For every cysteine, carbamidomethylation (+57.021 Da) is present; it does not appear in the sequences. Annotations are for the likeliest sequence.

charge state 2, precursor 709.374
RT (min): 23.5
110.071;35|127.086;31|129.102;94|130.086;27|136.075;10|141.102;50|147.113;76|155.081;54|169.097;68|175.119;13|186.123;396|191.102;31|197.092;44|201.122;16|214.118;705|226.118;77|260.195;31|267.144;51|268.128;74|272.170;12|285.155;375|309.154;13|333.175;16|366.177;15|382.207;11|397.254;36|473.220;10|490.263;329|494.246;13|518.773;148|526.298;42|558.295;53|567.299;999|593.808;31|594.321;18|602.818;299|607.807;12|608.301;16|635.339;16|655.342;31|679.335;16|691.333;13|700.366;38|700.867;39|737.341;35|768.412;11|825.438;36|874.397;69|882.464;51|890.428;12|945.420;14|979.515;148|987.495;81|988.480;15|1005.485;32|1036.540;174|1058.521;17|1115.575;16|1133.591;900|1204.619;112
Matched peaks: 110.071 immonium H, 127.086 internal PG-CO, 129.102 y1-H2O, 130.086 y1-NH3, 141.102 internal AP-CO, 147.113 y1, 155.081 internal PG, 169.097 internal AP, 186.123 a2, 197.092 b2-NH3, 214.118 b2, 226.118 internal APG, 260.195 y2, 267.144 b3-H2O, 268.128 b3-NH3, 285.155 b3, 309.154 internal PGPG, 366.177 internal PGPGG, 382.207 b4, 397.254 y3, 490.263 y9²⁺, 518.773 y10²⁺, 526.298 y4, 558.295 y11-H2O²⁺, 567.299 y11²⁺, 593.808 y12-H2O²⁺, 602.818 y12²⁺, 655.342 y5, 700.366 prec-H2O²⁺, 700.867 prec-NH3²⁺, 825.438 y7, 882.464 y8, 979.515 y9, 1036.540 y10, 1115.575 y11-H2O, 1133.591 y11, 1204.619 y12
Likeliest peptide: NVAPGPGGLEEHLK, 99%
Elemental formula: C62H100N18O20

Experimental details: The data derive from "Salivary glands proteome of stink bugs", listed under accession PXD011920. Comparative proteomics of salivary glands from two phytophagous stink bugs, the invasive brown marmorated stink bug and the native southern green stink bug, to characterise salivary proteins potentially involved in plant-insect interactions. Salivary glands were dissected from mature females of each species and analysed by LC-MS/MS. The sample: material: salivary glands (mature females); extract: soluble protein, trypsin digest. Digest: trypsin. Run on Q Exactive Plus.